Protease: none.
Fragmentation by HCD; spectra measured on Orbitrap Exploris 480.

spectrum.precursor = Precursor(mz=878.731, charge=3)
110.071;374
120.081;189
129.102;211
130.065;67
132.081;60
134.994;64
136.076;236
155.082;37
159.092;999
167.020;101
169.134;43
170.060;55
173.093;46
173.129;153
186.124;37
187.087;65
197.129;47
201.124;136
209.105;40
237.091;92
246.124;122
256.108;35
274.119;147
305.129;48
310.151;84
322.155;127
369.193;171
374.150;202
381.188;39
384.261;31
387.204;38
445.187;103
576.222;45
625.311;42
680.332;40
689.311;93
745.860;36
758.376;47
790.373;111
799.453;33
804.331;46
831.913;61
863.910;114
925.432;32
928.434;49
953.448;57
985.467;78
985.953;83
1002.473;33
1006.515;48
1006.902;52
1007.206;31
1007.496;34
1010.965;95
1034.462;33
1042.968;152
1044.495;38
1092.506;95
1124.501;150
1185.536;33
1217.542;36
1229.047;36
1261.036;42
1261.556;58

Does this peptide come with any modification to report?
Yes, this peptide carries oxidation on M21.

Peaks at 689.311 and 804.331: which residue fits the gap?
The separation is 115.020, consistent with aspartate (D) at residue mass 115.027.

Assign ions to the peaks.
237.091 -> y2 +M[Oxidation]A; 374.150 -> y3 +H; 445.187 -> y4 +A; 576.222 -> y5 +M; 689.311 -> y6 +L; 804.331 -> y7 +D; 1002.473 -> y9 +VV; 680.332 -> y12^2 +SNR; 790.373 -> y14^2 +GY; 863.910 -> y15^2 +F; 928.434 -> y16^2 +E; 985.467 -> y17^2 +N; 1042.968 -> y18^2 +D; 1124.501 -> y19^2 +Y; 1217.542 -> y20^2 +W; 1261.036 -> y21^2 +S; 201.124 -> b2 +IS; 387.204 -> b3 +W; 173.093 -> y2-CH4SO; 310.151 -> y3-CH4SO; 381.188 -> y4-CH4SO; 625.311 -> y6-CH4SO; 758.376 -> y14-CH4SO^2; 831.913 -> y15-CH4SO^2; 953.448 -> y17-CH4SO^2; 1010.965 -> y18-CH4SO^2; 1034.462 -> y18-NH3^2; 1185.536 -> y20-CH4SO^2; 1229.047 -> y21-CH4SO^2; 369.193 -> b3-H2O; 173.129 -> a2; 209.105 -> internal AH; 246.124 -> internal SW-CO; 256.108 -> internal SW-H2O; 274.119 -> internal SW; 110.071 -> H immonium; 120.081 -> F immonium; 136.076 -> Y immonium; 159.092 -> W immonium

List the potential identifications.
#1 ISWYDNEFGYSNRVVDLMAHM[Oxidation]A	0.99